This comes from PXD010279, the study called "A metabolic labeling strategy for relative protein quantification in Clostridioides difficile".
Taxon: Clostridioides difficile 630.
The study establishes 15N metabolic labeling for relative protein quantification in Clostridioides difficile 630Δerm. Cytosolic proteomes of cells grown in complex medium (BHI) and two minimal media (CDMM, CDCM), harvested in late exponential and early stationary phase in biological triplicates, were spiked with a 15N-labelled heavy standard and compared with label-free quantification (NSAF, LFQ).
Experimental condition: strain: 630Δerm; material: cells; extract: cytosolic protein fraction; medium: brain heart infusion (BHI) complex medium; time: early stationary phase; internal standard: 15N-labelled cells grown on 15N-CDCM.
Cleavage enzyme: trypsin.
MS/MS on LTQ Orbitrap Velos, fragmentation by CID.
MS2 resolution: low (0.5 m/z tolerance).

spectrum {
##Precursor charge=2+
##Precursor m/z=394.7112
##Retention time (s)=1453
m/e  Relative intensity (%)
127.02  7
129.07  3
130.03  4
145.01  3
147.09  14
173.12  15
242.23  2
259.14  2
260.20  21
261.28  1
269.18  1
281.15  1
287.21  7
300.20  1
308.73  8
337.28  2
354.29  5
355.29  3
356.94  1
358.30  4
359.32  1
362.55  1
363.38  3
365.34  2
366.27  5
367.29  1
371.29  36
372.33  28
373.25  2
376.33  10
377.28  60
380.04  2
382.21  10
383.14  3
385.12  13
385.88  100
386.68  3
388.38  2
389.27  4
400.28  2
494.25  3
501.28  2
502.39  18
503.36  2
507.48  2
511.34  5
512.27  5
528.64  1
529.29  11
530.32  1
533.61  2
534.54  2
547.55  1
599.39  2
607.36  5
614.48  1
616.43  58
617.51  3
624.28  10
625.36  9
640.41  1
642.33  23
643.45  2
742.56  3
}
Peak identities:
ion	m/z
y1	147.09
y2	260.20
y3	389.27
y4	502.39
y5	616.43
y5^2	308.73
y6^2	366.27
b2	173.12
b3	287.21
b5	529.29
b6	642.33
y1-18	129.07
y3-18	371.29
y5-17	599.39
b4-18	382.21
b5-18	511.34
b6-18	624.28
precursor-18^2	385.88
y4 iso1	503.36
b5 iso1	530.32
y5 iso1	617.51
b6 iso1	643.45
Leading candidate: GDNIEIK - 0.99
Modifications: none | Chemical formula: C33H57N9O13 | Theoretical neutral mass: 787.4076 Da | Error: +0.3 ppm | Intensity explained: 64% | Source protein: Phosphatase (CD630_25610, Q182P9) | Location: 204-210